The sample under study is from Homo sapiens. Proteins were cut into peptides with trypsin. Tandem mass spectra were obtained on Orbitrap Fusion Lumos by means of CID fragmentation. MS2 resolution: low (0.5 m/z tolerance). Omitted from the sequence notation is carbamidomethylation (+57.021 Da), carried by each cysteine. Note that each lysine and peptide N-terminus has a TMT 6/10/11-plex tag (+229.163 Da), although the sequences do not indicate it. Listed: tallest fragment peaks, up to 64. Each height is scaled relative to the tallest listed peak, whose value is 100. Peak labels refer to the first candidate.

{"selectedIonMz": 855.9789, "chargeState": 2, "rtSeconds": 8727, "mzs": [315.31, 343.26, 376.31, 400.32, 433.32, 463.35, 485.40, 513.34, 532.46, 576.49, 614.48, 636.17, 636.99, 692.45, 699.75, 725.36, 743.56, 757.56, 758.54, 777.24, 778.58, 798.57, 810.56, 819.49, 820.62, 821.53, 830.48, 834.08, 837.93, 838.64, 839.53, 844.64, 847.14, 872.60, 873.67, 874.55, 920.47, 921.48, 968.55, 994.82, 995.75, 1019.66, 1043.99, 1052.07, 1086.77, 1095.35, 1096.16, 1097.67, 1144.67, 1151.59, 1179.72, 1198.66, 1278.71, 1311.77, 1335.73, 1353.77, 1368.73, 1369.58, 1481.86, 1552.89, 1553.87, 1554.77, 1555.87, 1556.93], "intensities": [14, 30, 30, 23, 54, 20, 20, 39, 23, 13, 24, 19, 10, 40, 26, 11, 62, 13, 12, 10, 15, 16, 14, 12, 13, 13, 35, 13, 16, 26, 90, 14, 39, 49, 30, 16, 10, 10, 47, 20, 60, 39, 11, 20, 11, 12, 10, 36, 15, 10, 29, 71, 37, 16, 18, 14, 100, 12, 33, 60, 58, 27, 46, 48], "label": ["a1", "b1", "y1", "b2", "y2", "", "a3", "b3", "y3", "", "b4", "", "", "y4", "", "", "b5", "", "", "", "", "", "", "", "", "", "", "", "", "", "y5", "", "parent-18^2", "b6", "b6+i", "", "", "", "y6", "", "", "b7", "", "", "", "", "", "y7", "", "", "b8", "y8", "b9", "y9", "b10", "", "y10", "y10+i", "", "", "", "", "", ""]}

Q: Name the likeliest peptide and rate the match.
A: IGLTEEFCVGK
Assignment confidence: 0.99

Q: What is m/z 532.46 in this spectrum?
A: Ion y3 is the peak at m/z 532.46: the last 3 residues (VGK), charge 1+.

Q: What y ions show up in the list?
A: y1, y2, y3, y4, y5, y6, y7, y8, y9 and y10.

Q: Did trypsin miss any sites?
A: No missed sites.